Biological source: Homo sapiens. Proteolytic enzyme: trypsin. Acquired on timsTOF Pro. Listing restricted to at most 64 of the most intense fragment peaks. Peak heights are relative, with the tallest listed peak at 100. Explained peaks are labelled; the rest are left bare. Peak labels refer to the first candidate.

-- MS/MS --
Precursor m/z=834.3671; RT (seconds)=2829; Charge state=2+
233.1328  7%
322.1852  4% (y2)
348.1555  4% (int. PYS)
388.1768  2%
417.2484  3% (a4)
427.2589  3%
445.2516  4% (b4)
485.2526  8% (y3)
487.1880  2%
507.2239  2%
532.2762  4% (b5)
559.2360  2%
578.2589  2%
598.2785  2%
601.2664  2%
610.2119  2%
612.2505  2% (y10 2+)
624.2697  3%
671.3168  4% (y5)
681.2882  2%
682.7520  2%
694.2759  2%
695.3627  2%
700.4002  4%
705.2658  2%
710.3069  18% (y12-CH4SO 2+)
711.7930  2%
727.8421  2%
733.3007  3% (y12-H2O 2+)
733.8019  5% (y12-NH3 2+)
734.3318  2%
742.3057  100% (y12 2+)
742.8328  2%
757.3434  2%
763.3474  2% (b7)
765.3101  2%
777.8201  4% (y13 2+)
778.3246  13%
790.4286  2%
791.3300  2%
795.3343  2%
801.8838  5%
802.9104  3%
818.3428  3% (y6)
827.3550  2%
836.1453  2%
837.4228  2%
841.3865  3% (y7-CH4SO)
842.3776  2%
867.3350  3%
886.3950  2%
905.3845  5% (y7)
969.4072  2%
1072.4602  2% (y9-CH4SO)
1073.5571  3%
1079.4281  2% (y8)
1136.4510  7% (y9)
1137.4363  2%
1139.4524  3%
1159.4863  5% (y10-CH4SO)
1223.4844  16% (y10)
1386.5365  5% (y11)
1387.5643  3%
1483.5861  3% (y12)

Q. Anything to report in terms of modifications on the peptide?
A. Yes, the peptide has propionamide on C7 and oxidation on M9.

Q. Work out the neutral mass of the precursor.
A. 1666.720 Da, calculated as (m/z − 1.00728) × 2.

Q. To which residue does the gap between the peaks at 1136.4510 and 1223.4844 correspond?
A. With a residue mass of 87.0320, serine (S) matches the gap of 87.0334.

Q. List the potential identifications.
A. LAPYSGC(pam)SM(ox)GEYFR (99%)

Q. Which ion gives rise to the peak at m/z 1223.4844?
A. At m/z 1223.4844 the ion is y10, which denotes the last 10 residues (SGCSMGEYFR), charge 1+.